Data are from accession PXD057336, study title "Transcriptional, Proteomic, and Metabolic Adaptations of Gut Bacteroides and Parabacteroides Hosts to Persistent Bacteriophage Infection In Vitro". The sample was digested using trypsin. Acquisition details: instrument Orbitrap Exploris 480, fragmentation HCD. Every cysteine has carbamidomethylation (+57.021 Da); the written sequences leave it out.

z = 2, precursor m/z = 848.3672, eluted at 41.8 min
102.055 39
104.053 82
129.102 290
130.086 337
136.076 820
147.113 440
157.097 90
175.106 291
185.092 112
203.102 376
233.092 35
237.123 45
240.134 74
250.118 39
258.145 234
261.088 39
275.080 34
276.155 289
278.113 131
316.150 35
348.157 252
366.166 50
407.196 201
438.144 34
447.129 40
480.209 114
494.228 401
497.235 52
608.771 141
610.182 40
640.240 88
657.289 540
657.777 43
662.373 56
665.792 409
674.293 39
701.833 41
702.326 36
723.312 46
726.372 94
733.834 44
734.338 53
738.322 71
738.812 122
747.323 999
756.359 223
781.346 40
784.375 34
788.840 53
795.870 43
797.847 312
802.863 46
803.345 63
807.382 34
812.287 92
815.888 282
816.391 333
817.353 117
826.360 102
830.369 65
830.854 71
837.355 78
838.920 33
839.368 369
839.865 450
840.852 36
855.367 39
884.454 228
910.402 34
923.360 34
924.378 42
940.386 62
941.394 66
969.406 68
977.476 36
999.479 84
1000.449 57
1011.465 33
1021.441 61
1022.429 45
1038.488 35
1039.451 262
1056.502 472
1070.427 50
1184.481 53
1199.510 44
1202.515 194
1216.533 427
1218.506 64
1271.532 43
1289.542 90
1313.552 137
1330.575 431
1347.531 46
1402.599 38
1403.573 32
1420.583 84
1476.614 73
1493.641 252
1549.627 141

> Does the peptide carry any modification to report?
The answer is no.

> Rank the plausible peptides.
TTYNCGDKVYSMEK (probable)

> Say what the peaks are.
E immonium = 102.06; M immonium = 104.05; y_1-H2O = 129.10; y_1-NH3 = 130.09; Y immonium = 136.08; y_1 = 147.11; a_2 = 175.11; b_2-H2O = 185.09; b_2 = 203.10; internal-YN-CO = 250.12; y_2-H2O = 258.15; internal-ME = 261.09; internal-NC = 275.08; y_2 = 276.16; internal-YN = 278.11; b_3-H2O = 348.16; b_3 = 366.17; y_3 = 407.20; internal-YNC = 438.14; internal-NCGD = 447.13; b_4 = 480.21; y_4 = 494.23; y_10++ = 608.77; b_5 = 640.24; y_5 = 657.29; y_11++ = 665.79; y_12-H2O++ = 738.32; y_12-NH3++ = 738.81; y_12++ = 747.32; y_6 = 756.36; y_13-H2O++ = 788.84; y_13++ = 797.85; b_7 = 812.29; p-H2O++ = 839.37; p-NH3++ = 839.87; y_7 = 884.45; b_8-NH3 = 923.36; b_8 = 940.39; b_8 iso1 = 941.39; y_8 = 999.48; b_9-H2O = 1021.44; b_9-NH3 = 1022.43; y_9-H2O = 1038.49; b_9 = 1039.45; y_9 = 1056.50; y_10-NH3 = 1199.51; b_10 = 1202.52; y_10 = 1216.53; b_11-H2O = 1271.53; b_11 = 1289.54; y_11-NH3 = 1313.55; y_11 = 1330.58; b_12 = 1420.58; y_12-NH3 = 1476.61; y_12 = 1493.64; b_13 = 1549.63
Probably mixed in: VESLCEHNPM[+15.9949]LGHR, charge 2, m/z 847.89; its peaks: b_3 = 316.15; y_6 = 726.37; b_7 = 855.37; b_8 = 969.41; y_8 = 977.48